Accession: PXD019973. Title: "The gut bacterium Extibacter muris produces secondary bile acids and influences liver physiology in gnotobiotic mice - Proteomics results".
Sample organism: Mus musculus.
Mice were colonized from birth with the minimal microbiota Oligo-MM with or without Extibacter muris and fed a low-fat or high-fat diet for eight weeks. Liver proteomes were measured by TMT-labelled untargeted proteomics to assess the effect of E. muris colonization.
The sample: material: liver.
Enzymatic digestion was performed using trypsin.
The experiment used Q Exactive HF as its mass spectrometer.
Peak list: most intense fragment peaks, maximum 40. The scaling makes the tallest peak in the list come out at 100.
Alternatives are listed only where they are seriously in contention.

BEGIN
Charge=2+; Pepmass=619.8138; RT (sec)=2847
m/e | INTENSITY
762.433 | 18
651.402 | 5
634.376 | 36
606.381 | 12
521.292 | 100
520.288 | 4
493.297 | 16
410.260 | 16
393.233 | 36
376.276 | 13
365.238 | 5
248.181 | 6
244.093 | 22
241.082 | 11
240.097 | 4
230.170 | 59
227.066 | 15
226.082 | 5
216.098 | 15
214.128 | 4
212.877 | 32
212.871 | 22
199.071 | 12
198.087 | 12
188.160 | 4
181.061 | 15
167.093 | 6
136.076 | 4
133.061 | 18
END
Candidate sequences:
1) [+229.1629]-YQLQSQEN [secure, 98%]
Elemental formula: C50[13C]4H84N13[15N]O19
Calculated monoisotopic mass: 1237.6142 Da
Mass error: -0.9 ppm
Matched intensity: 67%
Cleavages seen: 5 of 7
From protein: Fatty acid-binding protein, liver (Fabp1, P12710)
Protein positions: 7-14
Protein's organism: Mus musculus
Neutral mass: 1237.613 Da
Residues the ladder does not order: S5-E7
Ions assigned: 133.061 (y1), 136.076 (Imm-Y), 198.087 (int(QS-H2O)), 216.098 (int(QS)), 230.170 (cleaved tag), 244.093 (y2-H2O), 365.238 (a1), 393.233 (b1), 493.297 (a2), 521.292 (b2), 606.381 (a3), 634.376 (b3), 762.433 (b4)